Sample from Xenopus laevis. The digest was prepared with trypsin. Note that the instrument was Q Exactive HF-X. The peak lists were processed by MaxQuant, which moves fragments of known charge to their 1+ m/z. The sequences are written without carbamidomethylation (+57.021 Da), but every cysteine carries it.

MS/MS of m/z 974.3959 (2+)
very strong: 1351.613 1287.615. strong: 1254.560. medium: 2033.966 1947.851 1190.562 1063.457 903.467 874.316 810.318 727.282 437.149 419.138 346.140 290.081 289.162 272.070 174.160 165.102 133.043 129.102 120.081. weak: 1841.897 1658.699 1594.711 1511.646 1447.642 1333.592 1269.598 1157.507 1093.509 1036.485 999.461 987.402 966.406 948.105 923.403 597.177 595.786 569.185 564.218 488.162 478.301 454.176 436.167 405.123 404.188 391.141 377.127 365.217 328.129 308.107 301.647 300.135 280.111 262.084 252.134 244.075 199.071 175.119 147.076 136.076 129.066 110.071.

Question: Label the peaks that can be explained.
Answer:
F immonium	120.08
C(cam) immonium	133.04
Y immonium	136.08
y1	175.12
internal PPG	252.13
a2	262.08
b2-18	272.07
internal CF-28	280.11
y2	289.16
b2	290.08
internal CF	308.11
internal PPGL	365.22
y3	404.19
b3-18	419.14
b3	437.15
internal PPGLI	478.30
y4	564.22
a4	569.19
b4	597.18
y5	727.28
y6-64	810.32
y6	874.32
y7-64	923.40
y7	987.40
y8-64	1036.49
y9-64	1093.51
y9	1157.51
y10-64	1190.56
y10	1254.56
y11-64	1287.62
y11-18	1333.59
y11	1351.61
y12-64	1447.64
y12	1511.65
y13-64	1594.71
y13	1658.70

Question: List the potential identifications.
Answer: ECFCPPGLIM[+15.9949]YCDNR, very strong, 99%

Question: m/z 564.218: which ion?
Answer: Assignment for m/z 564.218: y4, i.e. the last 4 residues (CDNR), charge 1+.

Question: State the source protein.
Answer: Osteomodulin (LOC108714577, A0A8J0V3M4), residues 65 to 79 (other genes whose proteins hold it: 1).

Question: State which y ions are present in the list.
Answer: y1, y2, y3, y4, y5, y6, y7, y9, y10, y11, y12 and y13.

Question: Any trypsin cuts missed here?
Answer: None were missed.